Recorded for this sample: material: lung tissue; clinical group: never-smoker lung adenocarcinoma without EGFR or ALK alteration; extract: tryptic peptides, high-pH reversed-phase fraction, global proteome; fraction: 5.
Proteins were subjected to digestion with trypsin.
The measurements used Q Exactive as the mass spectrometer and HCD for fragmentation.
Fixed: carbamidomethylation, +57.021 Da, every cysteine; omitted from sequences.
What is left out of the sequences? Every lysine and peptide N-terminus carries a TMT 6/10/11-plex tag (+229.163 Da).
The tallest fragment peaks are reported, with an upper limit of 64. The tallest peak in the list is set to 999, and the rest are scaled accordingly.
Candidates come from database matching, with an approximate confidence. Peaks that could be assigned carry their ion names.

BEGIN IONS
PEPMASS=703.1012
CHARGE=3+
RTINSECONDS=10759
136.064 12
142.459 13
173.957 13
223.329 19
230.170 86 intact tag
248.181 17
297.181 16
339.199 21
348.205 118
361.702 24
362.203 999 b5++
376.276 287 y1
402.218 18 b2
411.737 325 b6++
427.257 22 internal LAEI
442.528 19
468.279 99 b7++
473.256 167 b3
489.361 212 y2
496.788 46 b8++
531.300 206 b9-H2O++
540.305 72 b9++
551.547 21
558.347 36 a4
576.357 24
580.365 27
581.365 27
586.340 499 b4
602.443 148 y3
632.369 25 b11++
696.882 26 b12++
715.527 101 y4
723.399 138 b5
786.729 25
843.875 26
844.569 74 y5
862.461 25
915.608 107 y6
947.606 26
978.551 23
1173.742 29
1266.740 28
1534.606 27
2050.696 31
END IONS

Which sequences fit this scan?
DGALHVIGSLAEILLK
How sure: 99%

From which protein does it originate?
Importin-8 (IPO8, O15397), residues 431 to 446.

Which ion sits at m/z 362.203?
It is b5++ at m/z 362.203: the first 5 residues (DGALH), charge 2+.

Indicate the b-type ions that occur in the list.
b2, b3, b4, b5, b6, b7, b8, b9, b11 and b12.